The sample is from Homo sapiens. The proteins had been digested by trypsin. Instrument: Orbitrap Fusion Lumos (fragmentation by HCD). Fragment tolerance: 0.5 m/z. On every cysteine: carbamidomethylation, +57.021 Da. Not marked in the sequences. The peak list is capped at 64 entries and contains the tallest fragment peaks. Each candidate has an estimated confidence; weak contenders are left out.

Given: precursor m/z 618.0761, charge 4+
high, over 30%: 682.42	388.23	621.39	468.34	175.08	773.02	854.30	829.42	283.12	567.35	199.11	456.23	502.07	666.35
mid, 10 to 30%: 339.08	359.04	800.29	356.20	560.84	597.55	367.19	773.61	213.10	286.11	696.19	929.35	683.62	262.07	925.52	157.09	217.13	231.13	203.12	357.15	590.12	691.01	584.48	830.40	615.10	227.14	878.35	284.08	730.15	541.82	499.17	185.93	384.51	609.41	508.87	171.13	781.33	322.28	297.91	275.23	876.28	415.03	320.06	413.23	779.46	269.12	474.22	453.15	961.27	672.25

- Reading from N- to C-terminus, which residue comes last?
  Lysine, symbol K.

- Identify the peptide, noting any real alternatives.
  RVVIVDPETGKEMSVYEAYRK (confidence 0.99)

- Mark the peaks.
  269.12 = y4++ | 666.35 = y5+ | 829.42 = y6+ | 781.33 = y13++ | 468.34 = b4+ | 567.35 = b5+ | 682.42 = b6+ | 779.46 = b7+ | 683.62 = b6+ isotope | 830.40 = y6+ isotope